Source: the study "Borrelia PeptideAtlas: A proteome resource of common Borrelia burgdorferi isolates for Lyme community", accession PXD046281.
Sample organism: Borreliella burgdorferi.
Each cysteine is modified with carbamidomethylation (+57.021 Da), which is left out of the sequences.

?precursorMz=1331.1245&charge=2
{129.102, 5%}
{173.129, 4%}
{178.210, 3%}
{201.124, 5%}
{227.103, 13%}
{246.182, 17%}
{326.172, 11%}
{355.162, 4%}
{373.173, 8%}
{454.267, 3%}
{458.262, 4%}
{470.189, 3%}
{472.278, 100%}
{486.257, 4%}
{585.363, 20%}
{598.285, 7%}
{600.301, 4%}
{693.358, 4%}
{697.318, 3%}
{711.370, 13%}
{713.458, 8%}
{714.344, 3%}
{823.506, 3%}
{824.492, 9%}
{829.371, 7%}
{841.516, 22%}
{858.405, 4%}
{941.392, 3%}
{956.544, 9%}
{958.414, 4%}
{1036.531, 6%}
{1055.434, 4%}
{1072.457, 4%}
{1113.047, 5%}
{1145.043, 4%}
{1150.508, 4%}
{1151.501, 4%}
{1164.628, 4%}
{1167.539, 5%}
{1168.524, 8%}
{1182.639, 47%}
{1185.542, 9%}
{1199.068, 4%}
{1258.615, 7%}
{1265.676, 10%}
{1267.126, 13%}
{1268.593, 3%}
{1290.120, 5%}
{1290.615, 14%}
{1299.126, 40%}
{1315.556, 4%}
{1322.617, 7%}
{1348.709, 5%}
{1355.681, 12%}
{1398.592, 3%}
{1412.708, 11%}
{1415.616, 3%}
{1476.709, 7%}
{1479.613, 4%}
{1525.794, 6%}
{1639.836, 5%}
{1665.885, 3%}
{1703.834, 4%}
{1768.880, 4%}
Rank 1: SLGDLNNDENLM[Oxidation]M[Oxidation]PEDQKLPEVK [firm, 99%]
Calculated mass: 2660.2309 Da | Intensity explained: 85% | Bond coverage: 16 of 22 | Neutral mass: 2660.234 Da | Order not fixed by the main ion series: S1-L2, G3-D4, P14-E15, P20-E21, V22-K23
Ions assigned: 472.278 is y4 | 1182.639 is y10 | 1299.126 is p-CH4SO++ | 841.516 is y7 | 585.363 is y5 | 246.182 is y2 | 227.103 is int(PE) | 711.370 is int(PEDQKL) | 1412.708 is y12-CH4SO | 326.172 is int(PEV) | 1265.676 is y11-CH4SO | 1185.542 is b11 | 956.544 is y8 | 824.492 is y7-NH3 | 713.458 is y6 | 373.173 is b4 | 1168.524 is b11-NH3 | 598.285 is int(PEDQK) | 829.371 is b8 | 1322.617 is p-NH3++ | 1476.709 is y12 | 1525.794 is y13-CH4SO | 1639.836 is y14-CH4SO | 1167.539 is b11-H2O | 201.124 is b2 | 1113.047 is y19-CH4SO++ | 129.102 is y1-H2O | 1072.457 is b10 | 173.129 is a2 | 458.262 is a5 | 1703.834 is y14 | 355.162 is b4-H2O | 1768.880 is y15-CH4SO | 1479.613 is b13 | 958.414 is b9 | 1164.628 is y10-H2O | 1145.043 is y19++ | 1055.434 is b10-NH3 | 1315.556 is b12-NH3 | 486.257 is b5 | 600.301 is b6 | 697.318 is b7-NH3 | 823.506 is y7-H2O | 470.189 is int(PEDQ) | 714.344 is b7 | 1415.616 is b13-CH4SO | 454.267 is y4-H2O | 941.392 is b9-NH3 | 1268.593 is b12-CH4SO